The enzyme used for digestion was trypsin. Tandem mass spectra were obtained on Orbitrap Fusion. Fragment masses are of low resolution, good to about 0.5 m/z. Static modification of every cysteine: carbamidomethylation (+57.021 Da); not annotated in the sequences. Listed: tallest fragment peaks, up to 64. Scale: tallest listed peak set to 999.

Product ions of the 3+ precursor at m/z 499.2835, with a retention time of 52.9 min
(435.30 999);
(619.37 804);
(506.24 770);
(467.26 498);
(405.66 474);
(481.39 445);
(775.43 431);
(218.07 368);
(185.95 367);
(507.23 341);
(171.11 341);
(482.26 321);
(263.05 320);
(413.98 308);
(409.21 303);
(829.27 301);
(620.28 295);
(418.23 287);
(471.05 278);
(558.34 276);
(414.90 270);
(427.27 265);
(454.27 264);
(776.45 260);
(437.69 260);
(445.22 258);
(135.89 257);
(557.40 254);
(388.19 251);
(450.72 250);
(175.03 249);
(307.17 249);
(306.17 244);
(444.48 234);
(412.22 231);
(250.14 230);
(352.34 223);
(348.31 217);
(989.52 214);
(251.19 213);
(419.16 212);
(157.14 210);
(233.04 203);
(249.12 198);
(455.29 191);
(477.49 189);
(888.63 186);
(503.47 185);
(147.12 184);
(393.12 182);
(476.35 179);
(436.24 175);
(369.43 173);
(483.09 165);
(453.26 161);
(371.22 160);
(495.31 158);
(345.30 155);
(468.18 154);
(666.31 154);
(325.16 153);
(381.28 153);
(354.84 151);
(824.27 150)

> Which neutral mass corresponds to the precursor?
It comes to 1494.829 Da, via (m/z − 1.00728) × 3.

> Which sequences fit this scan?
VYIMTLGVLAPYR
How sure: confident, 99%
Not ruled out: none

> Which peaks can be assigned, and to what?
175.03 is y1, 435.30 is y3, 218.07 is y3^2, 506.24 is y4, 619.37 is y5, 775.43 is y7, 388.19 is y7^2, 888.63 is y8, 445.22 is y8^2, 989.52 is y9, 495.31 is y9^2, 263.05 is b2, 157.14 is y1-H2O, 418.23 is y3-NH3, 352.34 is b6-H2O^2, 436.24 is y3 13C, 620.28 is y5 13C, 776.45 is y7 13C

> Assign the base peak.
The peak at m/z 435.30 is the ion y3, which here means the last 3 residues (PYR), charge 1+.

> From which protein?
N-acetyltransferase domain-containing protein (AXX17_At5g11070, A0A178UG73), residues 76 to 88 (not unique: other genes encoding it, 1).

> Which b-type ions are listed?
b2.

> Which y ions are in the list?
y1, y3, y4, y5, y7, y8 and y9.